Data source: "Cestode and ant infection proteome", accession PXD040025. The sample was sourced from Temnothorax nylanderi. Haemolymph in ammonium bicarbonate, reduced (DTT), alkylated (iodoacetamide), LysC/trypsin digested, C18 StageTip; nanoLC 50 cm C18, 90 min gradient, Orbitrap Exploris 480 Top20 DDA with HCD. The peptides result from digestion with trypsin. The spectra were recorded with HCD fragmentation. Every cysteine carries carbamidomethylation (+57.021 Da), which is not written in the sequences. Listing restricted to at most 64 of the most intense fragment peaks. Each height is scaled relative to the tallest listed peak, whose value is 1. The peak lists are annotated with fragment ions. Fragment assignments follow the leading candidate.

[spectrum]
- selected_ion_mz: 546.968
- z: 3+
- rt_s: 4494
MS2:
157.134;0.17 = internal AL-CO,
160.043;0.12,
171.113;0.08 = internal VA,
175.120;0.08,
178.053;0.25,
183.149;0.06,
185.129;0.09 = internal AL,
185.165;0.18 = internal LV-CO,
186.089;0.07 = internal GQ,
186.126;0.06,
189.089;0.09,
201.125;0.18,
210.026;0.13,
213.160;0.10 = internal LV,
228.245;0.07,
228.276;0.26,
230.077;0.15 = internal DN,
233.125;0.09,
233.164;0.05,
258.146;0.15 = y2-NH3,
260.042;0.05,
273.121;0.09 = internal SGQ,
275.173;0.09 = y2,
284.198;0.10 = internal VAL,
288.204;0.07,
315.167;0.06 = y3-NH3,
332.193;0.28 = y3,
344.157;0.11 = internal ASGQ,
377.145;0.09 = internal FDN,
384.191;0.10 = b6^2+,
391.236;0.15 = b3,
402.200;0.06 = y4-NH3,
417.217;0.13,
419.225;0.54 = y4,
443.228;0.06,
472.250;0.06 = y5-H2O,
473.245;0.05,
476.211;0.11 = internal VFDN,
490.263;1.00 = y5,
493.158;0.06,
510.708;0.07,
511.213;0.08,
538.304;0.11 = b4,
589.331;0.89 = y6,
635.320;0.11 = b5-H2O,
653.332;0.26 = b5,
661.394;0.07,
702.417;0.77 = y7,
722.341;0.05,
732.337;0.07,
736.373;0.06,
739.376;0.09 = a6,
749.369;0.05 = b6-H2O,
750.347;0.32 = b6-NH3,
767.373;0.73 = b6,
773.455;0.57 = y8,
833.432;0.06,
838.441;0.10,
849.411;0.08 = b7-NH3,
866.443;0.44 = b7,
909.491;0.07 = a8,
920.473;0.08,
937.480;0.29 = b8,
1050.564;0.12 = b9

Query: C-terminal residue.
It is lysine (K).

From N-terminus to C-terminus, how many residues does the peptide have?
15 residues in total.

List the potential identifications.
KYVFDNVALVASGQK
Estimated probability: 0.99

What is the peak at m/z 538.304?
The peak at m/z 538.304 is b4: the first 4 residues (KYVF), charge 1+.

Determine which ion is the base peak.
The peak at m/z 490.263 belongs to y5, i.e. the last 5 residues (ASGQK), charge 1+.

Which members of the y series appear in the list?
y2, y3, y4, y5, y6, y7 and y8.

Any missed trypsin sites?
1 missed, following K1.